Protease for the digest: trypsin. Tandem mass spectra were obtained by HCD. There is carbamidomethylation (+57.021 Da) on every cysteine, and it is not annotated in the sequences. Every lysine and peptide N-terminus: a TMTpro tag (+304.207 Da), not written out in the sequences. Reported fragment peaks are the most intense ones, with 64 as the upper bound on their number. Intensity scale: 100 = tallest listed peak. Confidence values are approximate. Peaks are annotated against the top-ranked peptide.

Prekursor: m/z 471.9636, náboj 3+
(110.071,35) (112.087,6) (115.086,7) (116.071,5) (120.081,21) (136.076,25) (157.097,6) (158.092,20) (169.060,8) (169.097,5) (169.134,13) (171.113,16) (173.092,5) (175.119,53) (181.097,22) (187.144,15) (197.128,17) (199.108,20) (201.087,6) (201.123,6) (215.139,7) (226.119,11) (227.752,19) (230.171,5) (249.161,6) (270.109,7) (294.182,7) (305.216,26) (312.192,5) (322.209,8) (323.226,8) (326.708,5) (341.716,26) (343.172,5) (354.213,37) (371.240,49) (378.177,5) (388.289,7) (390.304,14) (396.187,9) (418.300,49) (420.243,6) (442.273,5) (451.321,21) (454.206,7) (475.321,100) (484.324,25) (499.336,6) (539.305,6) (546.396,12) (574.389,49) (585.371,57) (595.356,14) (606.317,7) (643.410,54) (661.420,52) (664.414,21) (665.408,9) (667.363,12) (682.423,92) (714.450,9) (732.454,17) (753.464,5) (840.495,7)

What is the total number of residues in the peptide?
It contains 11 residues.

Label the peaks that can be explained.
* 175.119 = y1
* 371.240 = y3
* 484.324 = y4
* 585.371 = y5
* 682.423 = y6
* 341.716 = y6 2+
* 753.464 = y7
* 840.495 = y8
* 418.300 = b1
* 475.321 = b2
* 574.389 = b3
* 661.420 = b4
* 732.454 = b5
* 158.092 = y1-NH3
* 354.213 = y3-NH3
* 664.414 = y6-H2O
* 643.410 = b4-H2O
* 714.450 = b5-H2O
* 390.304 = a1
* 546.396 = a3
* 157.097 = GV internal
* 169.097 = AP internal
* 169.134 = PV-CO internal
* 171.113 = PT-CO internal
* 181.097 = PT-H2O internal
* 187.144 = TI-CO internal
* 197.128 = PV internal
* 199.108 = PT internal
* 215.139 = TI internal
* 294.182 = PTI-H2O internal
* 312.192 = PTI internal
* 112.087 = imm R-NH3
* 305.216 = cleaved tag

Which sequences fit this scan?
1. LGVSAPTIPVR - 0.99

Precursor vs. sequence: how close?
Expected m/z 471.9631; deviation +1.0 ppm.

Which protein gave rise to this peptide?
Nuclear protein MDM1 (MDM1, Q8TC05), residues 429 to 439.